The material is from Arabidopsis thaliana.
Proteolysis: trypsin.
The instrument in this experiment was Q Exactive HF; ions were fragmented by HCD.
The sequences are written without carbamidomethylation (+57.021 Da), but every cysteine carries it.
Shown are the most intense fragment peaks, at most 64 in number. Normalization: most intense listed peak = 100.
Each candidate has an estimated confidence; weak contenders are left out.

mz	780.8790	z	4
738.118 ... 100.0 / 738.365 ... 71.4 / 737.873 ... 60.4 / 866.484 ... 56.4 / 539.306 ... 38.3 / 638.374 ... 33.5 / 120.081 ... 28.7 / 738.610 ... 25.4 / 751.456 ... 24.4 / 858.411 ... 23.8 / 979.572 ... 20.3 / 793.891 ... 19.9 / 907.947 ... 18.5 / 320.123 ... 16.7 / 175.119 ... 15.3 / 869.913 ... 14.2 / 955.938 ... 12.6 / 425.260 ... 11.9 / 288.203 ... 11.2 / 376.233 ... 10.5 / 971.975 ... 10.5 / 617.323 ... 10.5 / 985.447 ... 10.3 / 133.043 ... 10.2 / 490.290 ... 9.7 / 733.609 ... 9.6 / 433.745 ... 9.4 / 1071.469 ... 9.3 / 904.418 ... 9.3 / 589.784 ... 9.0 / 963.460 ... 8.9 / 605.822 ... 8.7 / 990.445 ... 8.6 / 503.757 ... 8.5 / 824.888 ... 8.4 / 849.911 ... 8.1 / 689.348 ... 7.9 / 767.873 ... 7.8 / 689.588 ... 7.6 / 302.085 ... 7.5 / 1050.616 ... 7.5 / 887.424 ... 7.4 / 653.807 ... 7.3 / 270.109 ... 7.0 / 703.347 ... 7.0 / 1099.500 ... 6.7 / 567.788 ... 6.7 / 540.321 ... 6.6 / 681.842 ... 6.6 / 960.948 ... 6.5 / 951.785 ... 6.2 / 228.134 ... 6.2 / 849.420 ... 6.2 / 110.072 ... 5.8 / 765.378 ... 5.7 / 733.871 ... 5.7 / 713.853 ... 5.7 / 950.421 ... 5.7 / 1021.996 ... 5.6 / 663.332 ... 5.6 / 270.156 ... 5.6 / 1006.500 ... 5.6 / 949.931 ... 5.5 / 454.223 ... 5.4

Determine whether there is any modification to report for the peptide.
No modifications to list.

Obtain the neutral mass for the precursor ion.
Computed: 3119.487 Da. Method: (m/z − 1.00728) × 4.

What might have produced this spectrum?
GDPPHGQDKFVQVEGGFDCALDLVNHIR
Match probability: 0.99
Alternative assignments: none found

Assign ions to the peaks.
ion	m/z
imm. H	110.07
imm. F	120.08
imm. C(cam)	133.04
y_1	175.12
internal VQ	228.13
b_3	270.11
y_4 2+	270.16
y_2	288.20
internal GFD	320.12
y_6 2+	376.23
y_3	425.26
y_7 2+	433.75
y_8 2+	490.29
y_4	539.31
b_11 2+	589.78
y_10 2+	605.82
y_5	638.37
b_12 2+	653.81
y_11 2+	663.33
b_13 2+	703.35
y_6	751.46
y_13 2+	765.38
b_14 2+	767.87
y_14 2+	793.89
b_16 2+	824.89
y_15 2+	858.41
y_7	866.48
y_16 2+	907.95
b_18 2+	955.94
y_17-NH3 2+	963.46
y_17 2+	971.98
y_8	979.57
y_9	1050.62
b_20 2+	1071.47

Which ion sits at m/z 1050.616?
Ion y_9 is the peak at m/z 1050.616: the last 9 residues (ALDLVNHIR), charge 1+.